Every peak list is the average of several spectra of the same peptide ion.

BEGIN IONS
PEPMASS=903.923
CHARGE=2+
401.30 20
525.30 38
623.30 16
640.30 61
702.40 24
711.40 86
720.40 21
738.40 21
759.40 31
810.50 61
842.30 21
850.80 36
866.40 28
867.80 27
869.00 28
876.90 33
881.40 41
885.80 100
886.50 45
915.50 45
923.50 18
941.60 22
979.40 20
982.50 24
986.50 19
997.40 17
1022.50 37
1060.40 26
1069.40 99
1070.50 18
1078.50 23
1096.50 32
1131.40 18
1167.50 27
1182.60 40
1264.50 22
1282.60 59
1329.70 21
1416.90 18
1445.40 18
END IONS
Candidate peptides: {"DSSTSFISTAVADYTNK": "99%"}
Matched intensity: 58%
Protein match: Cullin-associated NEDD8-dissociated protein 1 (knd1, Q9P3A8)
Assigned peaks:
525.30,y4
640.30,y5
711.40,y6
810.50,y7
881.40,y8
982.50,y9
1069.40,y10
1182.60,y11
1329.70,y12
1416.90,y13
759.40,y14^2
738.40,b7
997.40,b10
1096.50,b11
1167.50,b12
1282.60,b13
623.30,y5-NH3
720.40,b7-H2O
979.40,b10-H2O
1078.50,b11-H2O
1264.50,b13-H2O
1070.50,y10+i

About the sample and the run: Organism(s): Schizosaccharomyces pombe. Fragment ions were generated by CID. Fragment tolerance: 0.5 m/z.